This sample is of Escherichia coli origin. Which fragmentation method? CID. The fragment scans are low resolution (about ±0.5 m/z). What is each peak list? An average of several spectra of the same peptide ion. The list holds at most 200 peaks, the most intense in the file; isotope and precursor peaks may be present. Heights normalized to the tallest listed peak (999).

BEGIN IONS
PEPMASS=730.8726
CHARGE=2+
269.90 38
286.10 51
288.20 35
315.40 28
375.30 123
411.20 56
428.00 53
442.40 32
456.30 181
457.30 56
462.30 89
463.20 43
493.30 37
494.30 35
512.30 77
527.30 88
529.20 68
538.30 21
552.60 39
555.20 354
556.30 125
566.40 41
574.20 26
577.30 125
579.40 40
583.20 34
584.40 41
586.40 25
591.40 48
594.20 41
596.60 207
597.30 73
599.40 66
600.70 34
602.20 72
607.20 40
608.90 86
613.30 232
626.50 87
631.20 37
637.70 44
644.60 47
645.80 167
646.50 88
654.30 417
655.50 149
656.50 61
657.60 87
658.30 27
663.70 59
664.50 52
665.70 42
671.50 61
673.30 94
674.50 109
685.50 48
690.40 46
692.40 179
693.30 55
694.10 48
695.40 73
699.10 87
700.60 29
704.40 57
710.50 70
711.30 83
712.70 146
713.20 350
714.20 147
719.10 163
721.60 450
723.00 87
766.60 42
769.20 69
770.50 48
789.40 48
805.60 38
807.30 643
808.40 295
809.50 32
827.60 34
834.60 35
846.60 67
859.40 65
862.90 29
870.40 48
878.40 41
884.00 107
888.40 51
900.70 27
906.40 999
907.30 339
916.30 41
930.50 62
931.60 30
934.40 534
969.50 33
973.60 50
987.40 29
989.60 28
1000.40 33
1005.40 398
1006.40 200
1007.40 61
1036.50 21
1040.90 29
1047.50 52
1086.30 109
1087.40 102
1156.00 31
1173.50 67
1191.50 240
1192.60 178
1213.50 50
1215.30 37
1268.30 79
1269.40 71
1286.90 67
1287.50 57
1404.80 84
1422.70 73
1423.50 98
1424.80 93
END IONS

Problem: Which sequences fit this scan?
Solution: GIVWVVDDDSSIR (very strong)

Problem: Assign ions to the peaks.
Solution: 288.20 y(2) | 375.30 y(3) | 462.30 y(4) | 577.30 y(5) | 692.40 y(6) | 807.30 y(7) | 906.40 y(8) | 1005.40 y(9) | 1191.50 y(10) | 596.60 y(10)(2+) | 645.80 y(11)(2+) | 456.30 b(4) | 555.20 b(5) | 654.30 b(6) | 1086.30 b(10) | 789.40 y(7)-H2O | 888.40 y(8)-H2O | 987.40 y(9)-H2O | 527.30 a(5) | 721.60 precursor-H2O(2+) | 457.30 b(4)+i | 556.30 b(5)+i | 693.30 y(6)+i | 808.40 y(7)+i | 907.30 y(8)+i | 1006.40 y(9)+i | 1192.60 y(10)+i